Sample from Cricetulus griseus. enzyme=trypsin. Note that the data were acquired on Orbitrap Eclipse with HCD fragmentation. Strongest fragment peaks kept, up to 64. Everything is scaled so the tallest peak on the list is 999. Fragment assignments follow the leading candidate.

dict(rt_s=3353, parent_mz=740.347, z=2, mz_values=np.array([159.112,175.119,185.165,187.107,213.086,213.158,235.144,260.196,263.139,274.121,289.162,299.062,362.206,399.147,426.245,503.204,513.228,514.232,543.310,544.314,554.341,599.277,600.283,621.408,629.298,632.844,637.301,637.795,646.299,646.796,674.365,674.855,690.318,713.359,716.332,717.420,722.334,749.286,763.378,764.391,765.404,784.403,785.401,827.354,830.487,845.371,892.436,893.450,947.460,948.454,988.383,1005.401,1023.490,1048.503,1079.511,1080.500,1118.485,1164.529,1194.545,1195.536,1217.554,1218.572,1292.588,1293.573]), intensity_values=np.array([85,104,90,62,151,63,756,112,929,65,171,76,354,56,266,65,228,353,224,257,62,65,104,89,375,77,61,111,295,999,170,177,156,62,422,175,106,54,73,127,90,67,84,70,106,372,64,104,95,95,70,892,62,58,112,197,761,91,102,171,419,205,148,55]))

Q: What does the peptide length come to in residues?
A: 12 residues in total.

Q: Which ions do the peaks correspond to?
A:
m/z 175.119: y1+
m/z 289.162: y2+
m/z 629.298: y5+
m/z 716.332: y6+
m/z 845.371: y7+
m/z 1005.401: y8+
m/z 503.204: y8++
m/z 1118.485: y9+
m/z 1217.554: y10+
m/z 263.139: b2+
m/z 362.206: b3+
m/z 948.454: b8+
m/z 514.232: y4-H2O+
m/z 827.354: y7-H2O+
m/z 988.383: y8-NH3+
m/z 235.144: a2+
m/z 185.165: int. VL-CO
m/z 213.158: int. VL
m/z 274.121: int. LC[+57.0215]

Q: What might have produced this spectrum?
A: YVVLC[+57.0215]ESPQDNR 99%

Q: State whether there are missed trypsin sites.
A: Zero missed sites.